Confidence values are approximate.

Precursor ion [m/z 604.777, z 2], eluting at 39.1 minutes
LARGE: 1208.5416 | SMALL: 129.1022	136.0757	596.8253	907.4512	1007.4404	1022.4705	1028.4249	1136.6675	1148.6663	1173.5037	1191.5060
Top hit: GEDRDRAFGW [uncertain]
Precursor neutral mass: 1207.539 Da
Assigned peaks:
1208.54 p
1022.47 y8
907.45 y7

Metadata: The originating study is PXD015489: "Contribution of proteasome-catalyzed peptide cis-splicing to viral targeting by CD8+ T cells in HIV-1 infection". This sample is of Homo sapiens origin. Recorded for this sample: strain: C8166; material: T cell line cells; treatment: uninfected; extract: HLA class I-bound peptides (W6/32 immunoprecipitation). Digestion protocol: none (no protease). Acquisition was done on Orbitrap Fusion Lumos.